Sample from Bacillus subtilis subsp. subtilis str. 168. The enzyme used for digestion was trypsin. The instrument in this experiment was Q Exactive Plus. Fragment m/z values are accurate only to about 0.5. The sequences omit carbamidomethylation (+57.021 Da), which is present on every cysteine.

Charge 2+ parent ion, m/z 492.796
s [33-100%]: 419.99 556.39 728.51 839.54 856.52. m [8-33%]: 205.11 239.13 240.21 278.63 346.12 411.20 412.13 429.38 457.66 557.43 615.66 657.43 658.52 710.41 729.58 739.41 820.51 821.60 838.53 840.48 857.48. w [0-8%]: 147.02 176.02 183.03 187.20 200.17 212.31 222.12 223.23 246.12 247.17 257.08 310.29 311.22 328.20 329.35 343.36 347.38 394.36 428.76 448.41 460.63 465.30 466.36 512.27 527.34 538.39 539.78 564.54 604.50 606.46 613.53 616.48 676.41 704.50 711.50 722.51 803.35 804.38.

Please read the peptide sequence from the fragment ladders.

Given a precursor m/z of 492.796 and a charge of 2+, the neutral mass equals 983.577 Da.

y series read C-terminus first; origin at water plus a proton (19.018):
y1 147.02: +128.00 = K/Q
y2 246.12: +99.10 = V
y? 556.39: +310.27 = tentatively F + Y, or M(+15.99) + Y, order unknown
y? 657.43: +101.04 = T
y? 728.51: +71.08 = A
y? 856.52: +128.01 = K/Q
Between the last y ion and the whole peptide (MH+): 128.06 = K/Q

b-ion series, N-terminus onward, starting at 1.007 (a proton):
b2 257.08: +256.07 = a gap consistent with K/Q + K/Q
b3 328.20: +71.12 = A
b4 429.38: +101.18 = T
b? 739.41: +310.03 = tentatively F + Y, or M(+15.99) + Y, order unknown
b? 838.53: +99.12 = V
Last b ion to whole peptide (MH+, less water): 128.04 = K/Q

Partial sequence: (K/Q)(K/Q)AT{310.03}V(K/Q).

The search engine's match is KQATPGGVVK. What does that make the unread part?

310.03 = PGGV (calculated 310.164)
The whole peptide comes to 983.576 Da, against 983.577 measured.

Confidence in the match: 99%
Ions assigned:
y1: 147.02
b2-H2O: 239.13
b2-NH3: 240.21
y2: 246.12
b2: 257.08
y6²⁺: 278.63
b3-H2O: 310.29
b3-NH3: 311.22
b3: 328.20
y7²⁺: 329.35
b4-H2O: 411.20
b4-H2O M+1: 412.13
b9²⁺ or y9-H2O²⁺: 419.99
y9²⁺: 428.76
b4: 429.38
y6-H2O: 538.39
y6: 556.39
y6 M+1: 557.43
y7: 657.43
y7 M+1: 658.52
y8-H2O: 710.41
b8-NH3: 722.51
y8: 728.51
y8 M+1: 729.58
b8: 739.41
b9-H2O: 820.51
b9: 838.53
y9-NH3: 839.54
y9-NH3 M+1: 840.48
y9: 856.52
y9 M+1: 857.48